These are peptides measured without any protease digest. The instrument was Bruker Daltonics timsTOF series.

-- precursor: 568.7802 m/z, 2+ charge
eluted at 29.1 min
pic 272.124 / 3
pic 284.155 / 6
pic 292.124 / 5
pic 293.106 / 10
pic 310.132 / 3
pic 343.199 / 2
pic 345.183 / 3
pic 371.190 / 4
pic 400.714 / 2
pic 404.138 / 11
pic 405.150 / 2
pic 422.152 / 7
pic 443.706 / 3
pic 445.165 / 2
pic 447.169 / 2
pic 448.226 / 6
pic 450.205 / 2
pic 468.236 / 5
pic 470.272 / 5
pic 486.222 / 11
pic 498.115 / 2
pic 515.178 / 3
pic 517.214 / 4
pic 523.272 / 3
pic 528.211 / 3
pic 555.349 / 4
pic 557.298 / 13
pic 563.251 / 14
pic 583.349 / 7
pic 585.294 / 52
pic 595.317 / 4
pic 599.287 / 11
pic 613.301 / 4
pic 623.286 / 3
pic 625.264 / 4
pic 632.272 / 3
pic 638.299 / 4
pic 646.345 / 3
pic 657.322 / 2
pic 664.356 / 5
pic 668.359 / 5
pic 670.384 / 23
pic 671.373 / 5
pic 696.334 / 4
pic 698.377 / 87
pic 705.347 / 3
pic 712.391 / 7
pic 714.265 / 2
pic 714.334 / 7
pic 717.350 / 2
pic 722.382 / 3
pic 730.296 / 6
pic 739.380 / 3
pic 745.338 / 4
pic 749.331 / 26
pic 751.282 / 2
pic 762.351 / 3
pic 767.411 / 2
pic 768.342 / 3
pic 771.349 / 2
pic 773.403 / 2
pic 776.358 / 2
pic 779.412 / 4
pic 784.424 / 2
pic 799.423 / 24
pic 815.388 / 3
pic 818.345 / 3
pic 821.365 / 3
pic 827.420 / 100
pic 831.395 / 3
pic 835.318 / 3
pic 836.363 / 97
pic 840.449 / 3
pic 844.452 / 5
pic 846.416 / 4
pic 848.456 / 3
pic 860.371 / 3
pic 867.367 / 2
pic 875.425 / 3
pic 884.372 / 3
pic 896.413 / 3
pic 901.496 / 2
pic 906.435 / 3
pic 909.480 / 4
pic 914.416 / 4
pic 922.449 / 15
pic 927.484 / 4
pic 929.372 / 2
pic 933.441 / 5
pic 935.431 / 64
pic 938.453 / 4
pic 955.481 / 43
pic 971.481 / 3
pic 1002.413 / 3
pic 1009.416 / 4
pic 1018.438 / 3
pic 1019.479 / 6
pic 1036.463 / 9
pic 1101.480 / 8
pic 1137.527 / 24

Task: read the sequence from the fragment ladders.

The precursor ion at m/z 568.7802 carries charge 2+, so its neutral mass is 1135.546 Da.

Stepping through the b ions from the N-terminus, beginning from a proton (1.007):
b(n) 371.190: +370.183 = a gap (residues unknown)
b(n) 486.222: +115.032 = D
b(n) 585.294: +99.072 = V
b(n) 698.377: +113.083 = L/I
b(n) 827.420: +129.043 = E
b(n) 955.481: +128.061 = Q
From the last b ion to the whole peptide (MH+, less water): 163.06 = Y

Result: (370.183 Da)DVLEQY, incomplete where a mass is shown. Read L as L or I.

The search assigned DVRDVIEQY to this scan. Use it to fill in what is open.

DVR accounts for the 370.183 gap (calc. 370.196).
Its calculated mass is 1135.551 Da, and the precursor gives 1135.546.

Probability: 0.99
Assigned peaks: 284.16 (b5-H2O 2+) | 292.12 (y2-H2O) | 293.11 (y2-NH3) | 310.13 (y2) | 343.20 (a3) | 371.19 (b3) | 422.15 (y3-NH3) | 470.27 (internal VRDV) | 486.22 (b4) | 557.30 (a5) | 585.29 (b5) | 670.38 (a6) | 698.38 (b6) | 749.33 (y6-NH3) | 799.42 (a7) | 827.42 (b7) | 922.45 (y7) | 927.48 (a8) | 938.45 (b8-NH3) | 955.48 (b8)